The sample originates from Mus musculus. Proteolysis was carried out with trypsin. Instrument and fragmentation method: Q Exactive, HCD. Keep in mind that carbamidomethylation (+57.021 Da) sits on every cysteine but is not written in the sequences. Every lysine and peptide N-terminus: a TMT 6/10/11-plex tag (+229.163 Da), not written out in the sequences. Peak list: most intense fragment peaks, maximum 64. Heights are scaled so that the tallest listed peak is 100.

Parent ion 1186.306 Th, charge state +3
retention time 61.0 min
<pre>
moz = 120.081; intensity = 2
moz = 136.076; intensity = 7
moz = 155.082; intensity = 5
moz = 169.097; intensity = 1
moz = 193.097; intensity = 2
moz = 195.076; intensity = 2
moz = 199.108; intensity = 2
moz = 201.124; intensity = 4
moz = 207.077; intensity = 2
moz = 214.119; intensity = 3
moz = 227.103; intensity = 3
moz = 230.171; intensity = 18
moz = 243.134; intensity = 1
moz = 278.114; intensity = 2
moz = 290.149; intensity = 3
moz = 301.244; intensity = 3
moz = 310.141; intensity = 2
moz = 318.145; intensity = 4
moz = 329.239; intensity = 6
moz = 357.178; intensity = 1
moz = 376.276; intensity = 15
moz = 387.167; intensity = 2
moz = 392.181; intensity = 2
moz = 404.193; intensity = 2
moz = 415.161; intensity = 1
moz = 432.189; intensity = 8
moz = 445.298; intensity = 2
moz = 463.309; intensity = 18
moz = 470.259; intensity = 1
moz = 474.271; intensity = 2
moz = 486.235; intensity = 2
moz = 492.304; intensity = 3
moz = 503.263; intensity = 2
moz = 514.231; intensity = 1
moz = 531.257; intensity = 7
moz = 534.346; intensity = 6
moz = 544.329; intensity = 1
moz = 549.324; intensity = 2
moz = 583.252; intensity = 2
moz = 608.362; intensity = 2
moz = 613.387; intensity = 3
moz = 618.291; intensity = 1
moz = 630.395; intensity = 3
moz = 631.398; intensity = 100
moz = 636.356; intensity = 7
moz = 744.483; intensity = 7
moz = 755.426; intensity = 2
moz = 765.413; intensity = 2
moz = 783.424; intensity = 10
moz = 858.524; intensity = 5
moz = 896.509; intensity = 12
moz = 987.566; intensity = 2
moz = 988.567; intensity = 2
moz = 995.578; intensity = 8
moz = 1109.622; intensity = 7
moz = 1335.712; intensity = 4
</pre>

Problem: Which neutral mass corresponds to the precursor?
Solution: Mass (neutral) 3555.896 Da, computed as (m/z − 1.00728) × 3.

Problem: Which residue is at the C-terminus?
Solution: K = lysine.

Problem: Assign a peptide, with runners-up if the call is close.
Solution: VYGSFLVNPEPGYNVSLLYDLENLPASK
Assignment confidence: almost certain, 99%

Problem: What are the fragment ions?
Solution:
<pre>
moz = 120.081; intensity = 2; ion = F immonium
moz = 136.076; intensity = 7; ion = Y immonium
moz = 155.082; intensity = 5; ion = PG internal
moz = 169.097; intensity = 1; ion = PA internal
moz = 193.097; intensity = 2; ion = n/a
moz = 195.076; intensity = 2; ion = n/a
moz = 199.108; intensity = 2; ion = PE-CO internal
moz = 201.124; intensity = 4; ion = SL internal
moz = 207.077; intensity = 2; ion = n/a
moz = 214.119; intensity = 3; ion = VN internal
moz = 227.103; intensity = 3; ion = PE internal
moz = 230.171; intensity = 18; ion = intact tag
moz = 243.134; intensity = 1; ion = LE internal
moz = 278.114; intensity = 2; ion = YN internal
moz = 290.149; intensity = 3; ion = n/a
moz = 301.244; intensity = 3; ion = a(1)
moz = 310.141; intensity = 2; ion = n/a
moz = 318.145; intensity = 4; ion = PGY internal
moz = 329.239; intensity = 6; ion = b(1)
moz = 357.178; intensity = 1; ion = LEN internal
moz = 376.276; intensity = 15; ion = y(1)
moz = 387.167; intensity = 2; ion = n/a
moz = 392.181; intensity = 2; ion = LYD internal
moz = 404.193; intensity = 2; ion = n/a
moz = 415.161; intensity = 1; ion = n/a
moz = 432.189; intensity = 8; ion = PGYN internal
moz = 445.298; intensity = 2; ion = y(2)-H2O
moz = 463.309; intensity = 18; ion = y(2)
moz = 470.259; intensity = 1; ion = LENL internal
moz = 474.271; intensity = 2; ion = FLVN internal
moz = 486.235; intensity = 2; ion = n/a
moz = 492.304; intensity = 3; ion = b(2)
moz = 503.263; intensity = 2; ion = n/a
moz = 514.231; intensity = 1; ion = n/a
moz = 531.257; intensity = 7; ion = PGYNV internal
moz = 534.346; intensity = 6; ion = y(3)
moz = 544.329; intensity = 1; ion = n/a
moz = 549.324; intensity = 2; ion = b(3)
moz = 583.252; intensity = 2; ion = n/a
moz = 608.362; intensity = 2; ion = a(4)
moz = 613.387; intensity = 3; ion = y(4)-H2O
moz = 618.291; intensity = 1; ion = PGYNVS internal
moz = 630.395; intensity = 3; ion = n/a
moz = 631.398; intensity = 100; ion = y(4)
moz = 636.356; intensity = 7; ion = b(4)
moz = 744.483; intensity = 7; ion = y(5)
moz = 755.426; intensity = 2; ion = a(5)
moz = 765.413; intensity = 2; ion = b(5)-H2O
moz = 783.424; intensity = 10; ion = b(5)
moz = 858.524; intensity = 5; ion = y(6)
moz = 896.509; intensity = 12; ion = b(6)
moz = 987.566; intensity = 2; ion = y(7)
moz = 988.567; intensity = 2; ion = n/a
moz = 995.578; intensity = 8; ion = b(7)
moz = 1109.622; intensity = 7; ion = b(8)
moz = 1335.712; intensity = 4; ion = b(10)
</pre>

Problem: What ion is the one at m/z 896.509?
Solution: Peak at m/z 896.509, assigned b(6): the first 6 residues (VYGSFL), charge 1+.

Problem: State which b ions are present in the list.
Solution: b1, b2, b3, b4, b5, b6, b7, b8 and b10.